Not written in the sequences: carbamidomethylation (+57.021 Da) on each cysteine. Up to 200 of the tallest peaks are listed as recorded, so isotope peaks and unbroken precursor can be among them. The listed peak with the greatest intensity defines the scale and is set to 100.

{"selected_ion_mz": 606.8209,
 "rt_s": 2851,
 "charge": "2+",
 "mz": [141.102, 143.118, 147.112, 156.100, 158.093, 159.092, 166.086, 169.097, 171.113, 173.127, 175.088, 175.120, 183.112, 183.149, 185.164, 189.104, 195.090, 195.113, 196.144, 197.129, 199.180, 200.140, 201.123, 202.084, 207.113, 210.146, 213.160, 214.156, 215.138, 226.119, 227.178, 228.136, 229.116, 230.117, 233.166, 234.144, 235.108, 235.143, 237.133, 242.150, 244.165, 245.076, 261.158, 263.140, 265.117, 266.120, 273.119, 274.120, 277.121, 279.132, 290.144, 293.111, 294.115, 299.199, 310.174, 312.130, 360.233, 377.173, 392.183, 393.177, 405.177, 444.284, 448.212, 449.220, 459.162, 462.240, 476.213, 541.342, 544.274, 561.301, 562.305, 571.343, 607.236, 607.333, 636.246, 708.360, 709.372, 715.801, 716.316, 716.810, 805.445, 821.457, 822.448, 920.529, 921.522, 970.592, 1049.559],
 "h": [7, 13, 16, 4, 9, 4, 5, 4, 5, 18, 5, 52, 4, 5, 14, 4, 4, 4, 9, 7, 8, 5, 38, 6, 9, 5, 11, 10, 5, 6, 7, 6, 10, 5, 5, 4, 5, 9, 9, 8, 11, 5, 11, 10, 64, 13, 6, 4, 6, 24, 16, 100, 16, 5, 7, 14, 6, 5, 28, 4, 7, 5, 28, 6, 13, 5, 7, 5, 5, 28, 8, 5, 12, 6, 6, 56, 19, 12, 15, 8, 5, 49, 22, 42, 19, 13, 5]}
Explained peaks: 143.12 -> int LG-CO, 158.09 -> y1-NH3+, 171.11 -> int LG, 175.12 -> y1+, 185.16 -> int VL-CO, 213.16 -> int VL, 233.17 -> int LF-CO, 261.16 -> int LF, 265.12 -> a2+, 266.12 -> a2+ M+1, 273.12 -> y2-NH3+, 290.14 -> y2+, 293.11 -> b2+, 294.12 -> b2+ M+1, 392.18 -> b3+, 448.21 -> y4+, 544.27 -> y5-NH3+, 561.30 -> y5+, 562.31 -> y5+ M+1, 708.36 -> y6+, 821.46 -> y7+, 822.45 -> b7+, 920.53 -> y8+, 1049.56 -> y9+
Ranking: {"YEVLFLGTDR": "probable, 90%"}
Monoisotopic mass: 1211.6186 Da
Mass error: +7.1 ppm
Share of listed intensity explained: 54%
Bonds covered: 9 of 9
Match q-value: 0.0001
Protein match: Semaphorin-3F (SEMA3F, Q13275)
Location: 478-487
Order taken from the database: none

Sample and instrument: This sample is of Homo sapiens origin. Conditions of this sample: material: seminal plasma; clinical group: healthy normozoospermic fertile. Proteins were digested with trypsin. Run on Q Exactive HF.